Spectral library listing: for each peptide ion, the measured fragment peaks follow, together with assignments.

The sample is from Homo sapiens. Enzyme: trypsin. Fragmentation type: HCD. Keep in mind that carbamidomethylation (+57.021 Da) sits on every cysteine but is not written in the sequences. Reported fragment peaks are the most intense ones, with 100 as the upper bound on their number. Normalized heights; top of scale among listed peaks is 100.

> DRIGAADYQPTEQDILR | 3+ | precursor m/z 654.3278
m/z = 101.071 | RelativeIntensity = 14 | id = imm Q
m/z = 102.055 | RelativeIntensity = 4 | id = imm E
m/z = 107.946 | RelativeIntensity = 5
m/z = 119.049 | RelativeIntensity = 2
m/z = 120.081 | RelativeIntensity = 4
m/z = 129.102 | RelativeIntensity = 4
m/z = 136.076 | RelativeIntensity = 79 | id = imm Y
m/z = 142.122 | RelativeIntensity = 6
m/z = 143.118 | RelativeIntensity = 2 | id = int IG-CO
m/z = 147.113 | RelativeIntensity = 4
m/z = 169.134 | RelativeIntensity = 2
m/z = 171.113 | RelativeIntensity = 6 | id = int IG
m/z = 175.119 | RelativeIntensity = 12 | id = y1
m/z = 181.097 | RelativeIntensity = 5 | id = int PT-H2O
m/z = 187.071 | RelativeIntensity = 4 | id = int AD
m/z = 187.144 | RelativeIntensity = 20
m/z = 197.128 | RelativeIntensity = 19
m/z = 199.108 | RelativeIntensity = 5 | id = int PT
m/z = 201.123 | RelativeIntensity = 2
m/z = 203.103 | RelativeIntensity = 2 | id = int TE-CO
m/z = 207.112 | RelativeIntensity = 2
m/z = 213.087 | RelativeIntensity = 5 | id = int TE-H2O
m/z = 215.139 | RelativeIntensity = 14
m/z = 227.103 | RelativeIntensity = 3
m/z = 227.259 | RelativeIntensity = 2
m/z = 231.098 | RelativeIntensity = 8 | id = int TE
m/z = 241.082 | RelativeIntensity = 2
m/z = 247.108 | RelativeIntensity = 3
m/z = 249.159 | RelativeIntensity = 3
m/z = 251.103 | RelativeIntensity = 3 | id = int DY-CO
m/z = 255.108 | RelativeIntensity = 3 | id = b2-NH3
m/z = 255.145 | RelativeIntensity = 5
m/z = 265.118 | RelativeIntensity = 5
m/z = 272.135 | RelativeIntensity = 3 | id = b2
m/z = 272.171 | RelativeIntensity = 14
m/z = 277.155 | RelativeIntensity = 2
m/z = 279.097 | RelativeIntensity = 3 | id = int DY
m/z = 288.203 | RelativeIntensity = 6 | id = y2
m/z = 292.129 | RelativeIntensity = 7 | id = int YQ
m/z = 293.113 | RelativeIntensity = 4
m/z = 310.139 | RelativeIntensity = 3
m/z = 326.171 | RelativeIntensity = 12
m/z = 344.181 | RelativeIntensity = 5
m/z = 350.175 | RelativeIntensity = 2 | id = b7++
m/z = 376.150 | RelativeIntensity = 2
m/z = 394.160 | RelativeIntensity = 6
m/z = 395.165 | RelativeIntensity = 11
m/z = 401.287 | RelativeIntensity = 8 | id = y3
m/z = 417.709 | RelativeIntensity = 4
m/z = 422.701 | RelativeIntensity = 2 | id = b8-H2O++
m/z = 431.707 | RelativeIntensity = 3 | id = b8++
m/z = 442.276 | RelativeIntensity = 3
m/z = 443.281 | RelativeIntensity = 3
m/z = 454.275 | RelativeIntensity = 2
m/z = 480.253 | RelativeIntensity = 4
m/z = 486.260 | RelativeIntensity = 19 | id = y8++
m/z = 497.279 | RelativeIntensity = 2
m/z = 499.298 | RelativeIntensity = 10
m/z = 507.245 | RelativeIntensity = 4
m/z = 508.250 | RelativeIntensity = 11
m/z = 513.278 | RelativeIntensity = 8 | id = b5
m/z = 516.314 | RelativeIntensity = 5 | id = y4
m/z = 541.286 | RelativeIntensity = 4 | id = y9-H2O++
m/z = 556.347 | RelativeIntensity = 3
m/z = 557.348 | RelativeIntensity = 5
m/z = 570.336 | RelativeIntensity = 13
m/z = 571.338 | RelativeIntensity = 17
m/z = 584.315 | RelativeIntensity = 10 | id = b6
m/z = 627.355 | RelativeIntensity = 3
m/z = 644.372 | RelativeIntensity = 11 | id = y5
m/z = 645.310 | RelativeIntensity = 4
m/z = 685.362 | RelativeIntensity = 16
m/z = 686.365 | RelativeIntensity = 28
m/z = 699.341 | RelativeIntensity = 100 | id = b7
m/z = 755.402 | RelativeIntensity = 2 | id = y6-H2O
m/z = 773.413 | RelativeIntensity = 10 | id = y6
m/z = 798.447 | RelativeIntensity = 8
m/z = 799.449 | RelativeIntensity = 21
m/z = 834.404 | RelativeIntensity = 3
m/z = 862.405 | RelativeIntensity = 20 | id = b8
m/z = 874.461 | RelativeIntensity = 14 | id = y7
m/z = 879.425 | RelativeIntensity = 3
m/z = 884.450 | RelativeIntensity = 7
m/z = 948.520 | RelativeIntensity = 3
m/z = 952.436 | RelativeIntensity = 3
m/z = 953.510 | RelativeIntensity = 12 | id = y8-H2O
m/z = 954.500 | RelativeIntensity = 3
m/z = 961.509 | RelativeIntensity = 3
m/z = 962.503 | RelativeIntensity = 12
m/z = 963.515 | RelativeIntensity = 26
m/z = 971.514 | RelativeIntensity = 92 | id = y8
m/z = 990.463 | RelativeIntensity = 24 | id = b9
m/z = 1074.544 | RelativeIntensity = 5
m/z = 1082.542 | RelativeIntensity = 6 | id = y9-NH3
m/z = 1090.544 | RelativeIntensity = 2
m/z = 1091.556 | RelativeIntensity = 10
m/z = 1092.556 | RelativeIntensity = 28
m/z = 1192.598 | RelativeIntensity = 3
m/z = 1193.605 | RelativeIntensity = 13
m/z = 1689.005 | RelativeIntensity = 2
Reliability: 99%

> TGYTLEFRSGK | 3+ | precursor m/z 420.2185
m/z = 101.071 | RelativeIntensity = 4
m/z = 102.055 | RelativeIntensity = 6 | id = imm E
m/z = 110.071 | RelativeIntensity = 10
m/z = 113.071 | RelativeIntensity = 6
m/z = 119.049 | RelativeIntensity = 5
m/z = 120.081 | RelativeIntensity = 19 | id = imm F
m/z = 127.086 | RelativeIntensity = 5
m/z = 129.102 | RelativeIntensity = 32 | id = y1-H2O
m/z = 130.086 | RelativeIntensity = 16 | id = y1-NH3
m/z = 131.081 | RelativeIntensity = 25 | id = a2
m/z = 136.076 | RelativeIntensity = 100 | id = imm Y
m/z = 136.086 | RelativeIntensity = 4
m/z = 141.066 | RelativeIntensity = 2 | id = b2-H2O
m/z = 143.118 | RelativeIntensity = 4
m/z = 145.061 | RelativeIntensity = 3 | id = int SG
m/z = 147.113 | RelativeIntensity = 24 | id = y1
m/z = 149.023 | RelativeIntensity = 4
m/z = 155.081 | RelativeIntensity = 2
m/z = 159.076 | RelativeIntensity = 23 | id = b2
m/z = 169.134 | RelativeIntensity = 4
m/z = 173.128 | RelativeIntensity = 16
m/z = 178.052 | RelativeIntensity = 3
m/z = 183.112 | RelativeIntensity = 12
m/z = 185.164 | RelativeIntensity = 2
m/z = 187.144 | RelativeIntensity = 38 | id = int TL-CO
m/z = 192.102 | RelativeIntensity = 10
m/z = 193.097 | RelativeIntensity = 28 | id = int GY-CO
m/z = 197.129 | RelativeIntensity = 4 | id = int TL-H2O
m/z = 199.181 | RelativeIntensity = 4
m/z = 201.124 | RelativeIntensity = 5
m/z = 202.086 | RelativeIntensity = 2
m/z = 204.135 | RelativeIntensity = 6 | id = y2
m/z = 207.112 | RelativeIntensity = 11
m/z = 210.025 | RelativeIntensity = 2
m/z = 211.108 | RelativeIntensity = 2
m/z = 215.140 | RelativeIntensity = 12 | id = int TL
m/z = 221.091 | RelativeIntensity = 12 | id = int GY
m/z = 227.176 | RelativeIntensity = 3
m/z = 237.122 | RelativeIntensity = 11 | id = int YT-CO
m/z = 243.134 | RelativeIntensity = 4 | id = int LE
m/z = 247.107 | RelativeIntensity = 4 | id = int YT-H2O
m/z = 248.162 | RelativeIntensity = 3
m/z = 258.144 | RelativeIntensity = 3
m/z = 264.131 | RelativeIntensity = 4
m/z = 265.117 | RelativeIntensity = 8 | id = int YT
m/z = 277.118 | RelativeIntensity = 2 | id = int EF
m/z = 280.129 | RelativeIntensity = 3
m/z = 284.170 | RelativeIntensity = 2
m/z = 291.166 | RelativeIntensity = 3 | id = y3
m/z = 296.659 | RelativeIntensity = 2
m/z = 297.671 | RelativeIntensity = 7 | id = y5++
m/z = 300.659 | RelativeIntensity = 3
m/z = 304.128 | RelativeIntensity = 9 | id = b3-H2O
m/z = 305.181 | RelativeIntensity = 8
m/z = 322.139 | RelativeIntensity = 13 | id = b3
m/z = 327.213 | RelativeIntensity = 4
m/z = 341.213 | RelativeIntensity = 2
m/z = 344.182 | RelativeIntensity = 3 | id = int TLE
m/z = 345.661 | RelativeIntensity = 5
m/z = 353.707 | RelativeIntensity = 7
m/z = 353.959 | RelativeIntensity = 7
m/z = 354.665 | RelativeIntensity = 3
m/z = 359.166 | RelativeIntensity = 2
m/z = 362.194 | RelativeIntensity = 3 | id = y6++
m/z = 363.178 | RelativeIntensity = 5
m/z = 388.199 | RelativeIntensity = 2
m/z = 402.101 | RelativeIntensity = 4
m/z = 402.197 | RelativeIntensity = 6
m/z = 402.681 | RelativeIntensity = 4
m/z = 403.176 | RelativeIntensity = 5
m/z = 411.684 | RelativeIntensity = 7
m/z = 428.915 | RelativeIntensity = 3
m/z = 437.214 | RelativeIntensity = 2
m/z = 460.251 | RelativeIntensity = 6 | id = y8-H2O++
m/z = 466.240 | RelativeIntensity = 6
m/z = 466.608 | RelativeIntensity = 4
m/z = 469.258 | RelativeIntensity = 31 | id = y8++
m/z = 470.249 | RelativeIntensity = 3
m/z = 471.613 | RelativeIntensity = 4
m/z = 474.252 | RelativeIntensity = 5
m/z = 509.307 | RelativeIntensity = 9
m/z = 513.276 | RelativeIntensity = 2
m/z = 515.276 | RelativeIntensity = 3
m/z = 541.784 | RelativeIntensity = 3 | id = y9-H2O++
m/z = 550.787 | RelativeIntensity = 8 | id = y9++
m/z = 570.295 | RelativeIntensity = 3 | id = y10-H2O++
m/z = 579.300 | RelativeIntensity = 13 | id = y10++
m/z = 594.336 | RelativeIntensity = 29 | id = y5
m/z = 628.384 | RelativeIntensity = 3
m/z = 684.401 | RelativeIntensity = 8
m/z = 705.367 | RelativeIntensity = 7 | id = y6-H2O
m/z = 706.354 | RelativeIntensity = 6 | id = y6-NH3
m/z = 706.784 | RelativeIntensity = 2
m/z = 708.363 | RelativeIntensity = 6
m/z = 709.352 | RelativeIntensity = 3
m/z = 723.376 | RelativeIntensity = 57 | id = y6
m/z = 809.414 | RelativeIntensity = 5
m/z = 819.436 | RelativeIntensity = 3 | id = y7-NH3
m/z = 836.461 | RelativeIntensity = 31 | id = y7
m/z = 937.509 | RelativeIntensity = 23 | id = y8
Reliability: 99%

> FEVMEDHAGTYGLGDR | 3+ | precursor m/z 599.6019
m/z = 101.071 | RelativeIntensity = 4
m/z = 102.055 | RelativeIntensity = 10 | id = imm E
m/z = 102.936 | RelativeIntensity = 3
m/z = 103.055 | RelativeIntensity = 2
m/z = 104.053 | RelativeIntensity = 3 | id = imm M
m/z = 110.072 | RelativeIntensity = 18 | id = imm H
m/z = 112.087 | RelativeIntensity = 2 | id = imm R-NH3
m/z = 120.081 | RelativeIntensity = 91 | id = imm F
m/z = 129.102 | RelativeIntensity = 6
m/z = 133.043 | RelativeIntensity = 3
m/z = 136.076 | RelativeIntensity = 10 | id = imm Y
m/z = 142.123 | RelativeIntensity = 2
m/z = 147.113 | RelativeIntensity = 4
m/z = 155.118 | RelativeIntensity = 4
m/z = 158.092 | RelativeIntensity = 3 | id = y1-NH3
m/z = 159.076 | RelativeIntensity = 5 | id = int GT
m/z = 159.092 | RelativeIntensity = 2
m/z = 173.128 | RelativeIntensity = 10
m/z = 175.119 | RelativeIntensity = 23 | id = y1
m/z = 185.165 | RelativeIntensity = 2
m/z = 186.091 | RelativeIntensity = 6
m/z = 187.071 | RelativeIntensity = 8
m/z = 187.144 | RelativeIntensity = 3
m/z = 197.129 | RelativeIntensity = 3
m/z = 201.123 | RelativeIntensity = 6 | id = int EV-CO
m/z = 203.121 | RelativeIntensity = 6 | id = int VM-CO
m/z = 209.103 | RelativeIntensity = 3 | id = int HA
m/z = 214.118 | RelativeIntensity = 2
m/z = 215.139 | RelativeIntensity = 3
m/z = 225.098 | RelativeIntensity = 2 | id = int DH-CO
m/z = 229.118 | RelativeIntensity = 3 | id = int EV
m/z = 231.115 | RelativeIntensity = 4 | id = int VM
m/z = 245.076 | RelativeIntensity = 2 | id = int ED
m/z = 249.123 | RelativeIntensity = 49 | id = a2
m/z = 253.093 | RelativeIntensity = 3 | id = int DH
m/z = 254.161 | RelativeIntensity = 2
m/z = 255.145 | RelativeIntensity = 3
m/z = 272.171 | RelativeIntensity = 100
m/z = 277.118 | RelativeIntensity = 39 | id = b2
m/z = 310.176 | RelativeIntensity = 3
m/z = 319.174 | RelativeIntensity = 2
m/z = 327.687 | RelativeIntensity = 7
m/z = 347.167 | RelativeIntensity = 4 | id = y3
m/z = 364.126 | RelativeIntensity = 2 | id = int EDH-H2O
m/z = 376.116 | RelativeIntensity = 2 | id = int MED
m/z = 376.187 | RelativeIntensity = 4 | id = b3
m/z = 382.136 | RelativeIntensity = 3 | id = int EDH
m/z = 384.229 | RelativeIntensity = 42
m/z = 431.140 | RelativeIntensity = 5
m/z = 441.742 | RelativeIntensity = 3
m/z = 460.251 | RelativeIntensity = 3 | id = y4
m/z = 475.184 | RelativeIntensity = 3 | id = int VMED
m/z = 485.182 | RelativeIntensity = 3
m/z = 496.287 | RelativeIntensity = 5
m/z = 506.263 | RelativeIntensity = 8
m/z = 513.175 | RelativeIntensity = 3 | id = int MEDH
m/z = 514.748 | RelativeIntensity = 2 | id = y10-H2O++
m/z = 516.231 | RelativeIntensity = 3
m/z = 517.273 | RelativeIntensity = 9 | id = y5
m/z = 523.754 | RelativeIntensity = 10 | id = y10++
m/z = 535.260 | RelativeIntensity = 8
m/z = 536.257 | RelativeIntensity = 3
m/z = 556.217 | RelativeIntensity = 2
m/z = 581.266 | RelativeIntensity = 6 | id = y11++
m/z = 584.213 | RelativeIntensity = 3
m/z = 584.251 | RelativeIntensity = 3
m/z = 590.290 | RelativeIntensity = 2
m/z = 612.244 | RelativeIntensity = 4
m/z = 634.329 | RelativeIntensity = 4
m/z = 636.784 | RelativeIntensity = 5 | id = y12-H2O++
m/z = 637.340 | RelativeIntensity = 15
m/z = 645.788 | RelativeIntensity = 9 | id = y12++
m/z = 657.811 | RelativeIntensity = 3
m/z = 658.315 | RelativeIntensity = 3
m/z = 680.335 | RelativeIntensity = 7 | id = y6
m/z = 683.281 | RelativeIntensity = 5
m/z = 693.334 | RelativeIntensity = 2
m/z = 702.301 | RelativeIntensity = 3 | id = y13-H2O++
m/z = 705.367 | RelativeIntensity = 8
m/z = 711.308 | RelativeIntensity = 19 | id = y13++
m/z = 750.425 | RelativeIntensity = 2
m/z = 751.837 | RelativeIntensity = 5 | id = y14-H2O++
m/z = 760.842 | RelativeIntensity = 27 | id = y14++
m/z = 781.382 | RelativeIntensity = 4 | id = y7
m/z = 797.376 | RelativeIntensity = 3
m/z = 816.358 | RelativeIntensity = 4 | id = y15-H2O++
m/z = 825.364 | RelativeIntensity = 7 | id = y15++
m/z = 834.407 | RelativeIntensity = 3
m/z = 838.404 | RelativeIntensity = 28 | id = y8
m/z = 865.448 | RelativeIntensity = 2
m/z = 892.520 | RelativeIntensity = 2
m/z = 898.425 | RelativeIntensity = 15
m/z = 909.441 | RelativeIntensity = 23 | id = y9
m/z = 926.420 | RelativeIntensity = 52
m/z = 934.439 | RelativeIntensity = 4
m/z = 994.489 | RelativeIntensity = 2
m/z = 1041.486 | RelativeIntensity = 3
m/z = 1046.498 | RelativeIntensity = 7 | id = y10
m/z = 1161.524 | RelativeIntensity = 4 | id = y11
m/z = 1290.564 | RelativeIntensity = 4 | id = y12
Reliability: 99%

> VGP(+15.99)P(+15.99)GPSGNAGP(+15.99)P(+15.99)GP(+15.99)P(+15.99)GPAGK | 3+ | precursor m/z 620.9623
m/z = 104.273 | RelativeIntensity = 2
m/z = 114.055 | RelativeIntensity = 2
m/z = 115.087 | RelativeIntensity = 2
m/z = 120.081 | RelativeIntensity = 3
m/z = 127.087 | RelativeIntensity = 2 | id = int GP-CO
m/z = 129.102 | RelativeIntensity = 8 | id = a2
m/z = 130.086 | RelativeIntensity = 3 | id = y1-NH3
m/z = 143.081 | RelativeIntensity = 12 | id = int GP(+15.99)-CO
m/z = 147.113 | RelativeIntensity = 5 | id = y1
m/z = 155.081 | RelativeIntensity = 2 | id = int GP
m/z = 157.097 | RelativeIntensity = 7 | id = b2
m/z = 158.092 | RelativeIntensity = 2
m/z = 165.102 | RelativeIntensity = 3
m/z = 171.076 | RelativeIntensity = 19 | id = int GP(+15.99)
m/z = 172.072 | RelativeIntensity = 3 | id = int GN
m/z = 175.119 | RelativeIntensity = 2
m/z = 186.124 | RelativeIntensity = 3 | id = y2-H2O
m/z = 204.134 | RelativeIntensity = 11 | id = y2
m/z = 226.857 | RelativeIntensity = 1
m/z = 227.102 | RelativeIntensity = 4 | id = int P(+15.99)P(+15.99)
m/z = 243.109 | RelativeIntensity = 2 | id = int GNA
m/z = 266.114 | RelativeIntensity = 2
m/z = 270.145 | RelativeIntensity = 3 | id = b3
m/z = 276.134 | RelativeIntensity = 1
m/z = 284.124 | RelativeIntensity = 11 | id = int GP(+15.99)P(+15.99)
m/z = 320.140 | RelativeIntensity = 1
m/z = 328.174 | RelativeIntensity = 9 | id = y7++
m/z = 341.145 | RelativeIntensity = 3 | id = int GP(+15.99)P(+15.99)G
m/z = 355.659 | RelativeIntensity = 9
m/z = 372.225 | RelativeIntensity = 5 | id = y4
m/z = 375.164 | RelativeIntensity = 2
m/z = 383.192 | RelativeIntensity = 6 | id = b4
m/z = 384.169 | RelativeIntensity = 4
m/z = 391.205 | RelativeIntensity = 3
m/z = 398.185 | RelativeIntensity = 2
m/z = 413.177 | RelativeIntensity = 3
m/z = 413.208 | RelativeIntensity = 18 | id = y9++
m/z = 429.245 | RelativeIntensity = 3 | id = y5
m/z = 433.703 | RelativeIntensity = 4
m/z = 440.214 | RelativeIntensity = 4 | id = b5
m/z = 440.694 | RelativeIntensity = 2
m/z = 450.198 | RelativeIntensity = 2
m/z = 452.212 | RelativeIntensity = 2 | id = int P(+15.99)P(+15.99)GPA
m/z = 467.187 | RelativeIntensity = 2
m/z = 468.208 | RelativeIntensity = 3 | id = int P(+15.99)P(+15.99)GPS
m/z = 469.732 | RelativeIntensity = 100 | id = y10++
m/z = 484.214 | RelativeIntensity = 2 | id = int PSGNAG
m/z = 498.244 | RelativeIntensity = 4 | id = y11++
m/z = 507.218 | RelativeIntensity = 2
m/z = 509.235 | RelativeIntensity = 3 | id = int P(+15.99)P(+15.99)GPAG
m/z = 525.230 | RelativeIntensity = 2 | id = int P(+15.99)P(+15.99)GPSG
m/z = 526.224 | RelativeIntensity = 2 | id = int P(+15.99)GPSGN
m/z = 527.244 | RelativeIntensity = 2
m/z = 542.255 | RelativeIntensity = 2
m/z = 542.292 | RelativeIntensity = 11 | id = y6
m/z = 563.257 | RelativeIntensity = 3
m/z = 566.258 | RelativeIntensity = 2
m/z = 567.240 | RelativeIntensity = 2 | id = int P(+15.99)P(+15.99)GP(+15.99)P(+15.99)G
m/z = 582.251 | RelativeIntensity = 2
m/z = 597.260 | RelativeIntensity = 3
m/z = 624.297 | RelativeIntensity = 2 | id = b7
m/z = 637.329 | RelativeIntensity = 2
m/z = 639.273 | RelativeIntensity = 12
m/z = 654.284 | RelativeIntensity = 2
m/z = 655.340 | RelativeIntensity = 29 | id = y7
m/z = 663.305 | RelativeIntensity = 2 | id = b8-H2O
m/z = 678.283 | RelativeIntensity = 1
m/z = 681.316 | RelativeIntensity = 2 | id = b8
m/z = 682.314 | RelativeIntensity = 3
m/z = 696.291 | RelativeIntensity = 3
m/z = 697.313 | RelativeIntensity = 1
m/z = 707.336 | RelativeIntensity = 1
m/z = 710.308 | RelativeIntensity = 5
m/z = 711.330 | RelativeIntensity = 2 | id = y16++
m/z = 712.362 | RelativeIntensity = 21 | id = y8
m/z = 735.331 | RelativeIntensity = 4
m/z = 749.317 | RelativeIntensity = 3
m/z = 750.304 | RelativeIntensity = 9
m/z = 767.331 | RelativeIntensity = 13
m/z = 777.348 | RelativeIntensity = 2 | id = b9-H2O
m/z = 778.336 | RelativeIntensity = 5 | id = b9-NH3
m/z = 792.348 | RelativeIntensity = 3
m/z = 795.361 | RelativeIntensity = 11 | id = b9
m/z = 806.341 | RelativeIntensity = 1
m/z = 807.322 | RelativeIntensity = 2
m/z = 810.362 | RelativeIntensity = 2
m/z = 824.352 | RelativeIntensity = 6
m/z = 825.409 | RelativeIntensity = 56 | id = y9
m/z = 852.890 | RelativeIntensity = 2 | id = y19++
m/z = 866.401 | RelativeIntensity = 4 | id = b10
m/z = 888.385 | RelativeIntensity = 3
m/z = 895.419 | RelativeIntensity = 2
m/z = 905.409 | RelativeIntensity = 6 | id = b11-H2O
m/z = 906.397 | RelativeIntensity = 9 | id = b11-NH3
m/z = 908.418 | RelativeIntensity = 2
m/z = 923.420 | RelativeIntensity = 12 | id = b11
m/z = 938.456 | RelativeIntensity = 33 | id = y10
m/z = 951.468 | RelativeIntensity = 2
m/z = 965.398 | RelativeIntensity = 2
m/z = 995.479 | RelativeIntensity = 14 | id = y11
Reliability: 90%